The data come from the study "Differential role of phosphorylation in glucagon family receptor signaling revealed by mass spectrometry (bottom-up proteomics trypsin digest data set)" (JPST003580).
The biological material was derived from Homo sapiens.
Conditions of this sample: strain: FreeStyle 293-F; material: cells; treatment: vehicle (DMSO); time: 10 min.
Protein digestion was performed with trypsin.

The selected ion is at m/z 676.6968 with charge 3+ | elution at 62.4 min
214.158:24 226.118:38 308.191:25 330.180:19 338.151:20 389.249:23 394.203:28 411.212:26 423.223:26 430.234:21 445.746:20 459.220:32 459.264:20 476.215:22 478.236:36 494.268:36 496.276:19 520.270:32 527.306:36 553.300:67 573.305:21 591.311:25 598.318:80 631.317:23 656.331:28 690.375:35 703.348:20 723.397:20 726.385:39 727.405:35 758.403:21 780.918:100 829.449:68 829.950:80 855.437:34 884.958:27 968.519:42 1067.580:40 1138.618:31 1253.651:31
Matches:
1. [Carbamidomethyl]-AIEPPPLDAVIEAEHTLR (65%)
2. AIE[Carbamidomethyl]PPPLDAVIEAEHTLR (10%)
3. anything else (25%)
Localization is not certain.
Neutral mass: 2027.069 Da
Peak assignments (best match):
214.16	a2
389.25	y3
423.22	internal-PPLD
496.28	internal-PLDAV
553.30	y15 3+
591.31	internal-PPPLDA
723.40	y13-H2O 2+
726.39	y6
780.92	y14 2+
829.45	y15 2+
829.95	y15 2+ isotope
855.44	y7
884.96	y16-H2O 2+
968.52	y8
1067.58	y9
1138.62	y10
1253.65	y11